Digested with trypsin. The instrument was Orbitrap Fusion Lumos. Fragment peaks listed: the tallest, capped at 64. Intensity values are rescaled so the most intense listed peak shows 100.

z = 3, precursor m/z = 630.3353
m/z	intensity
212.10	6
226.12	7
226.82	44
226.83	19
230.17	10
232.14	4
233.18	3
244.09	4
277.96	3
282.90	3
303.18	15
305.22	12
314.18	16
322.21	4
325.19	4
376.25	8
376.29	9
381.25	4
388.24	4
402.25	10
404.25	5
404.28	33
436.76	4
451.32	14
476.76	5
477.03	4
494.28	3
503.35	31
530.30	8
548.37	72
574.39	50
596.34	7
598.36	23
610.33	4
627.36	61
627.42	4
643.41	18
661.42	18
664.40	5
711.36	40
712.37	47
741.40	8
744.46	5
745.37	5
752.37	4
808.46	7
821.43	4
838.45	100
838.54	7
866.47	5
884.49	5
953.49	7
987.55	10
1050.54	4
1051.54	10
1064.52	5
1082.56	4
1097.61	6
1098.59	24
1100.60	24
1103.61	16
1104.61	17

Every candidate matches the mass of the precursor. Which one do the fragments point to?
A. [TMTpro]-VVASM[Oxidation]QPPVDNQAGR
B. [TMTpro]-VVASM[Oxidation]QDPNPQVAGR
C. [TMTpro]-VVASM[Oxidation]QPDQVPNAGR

B, [TMTpro]-VVASM[Oxidation]QDPNPQVAGR. In terms of matched b and y ions, the counts are 8 for A, 15 for B and 9 for C.

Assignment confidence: near certain
Identified fragments: {"212.10": "internal PN", "226.12": "internal PQ", "232.14": "y(2)+", "244.09": "internal QD", "303.18": "y(3)+", "305.22": "whole tag", "314.18": "y(6)++", "325.19": "internal PQV", "376.29": "a(1)+", "402.25": "y(4)+", "404.28": "b(1)+", "503.35": "b(2)+", "530.30": "y(5)+", "574.39": "b(3)+", "610.33": "y(6)-NH3+", "627.36": "y(6)+", "643.41": "b(4)-H2O+", "661.42": "b(4)+", "741.40": "y(7)+", "744.46": "b(5)-CH4SO+", "808.46": "b(5)+", "821.43": "y(8)-NH3+", "838.45": "y(8)+", "953.49": "y(9)+", "1051.54": "b(7)+", "1064.52": "y(10)-NH3+"}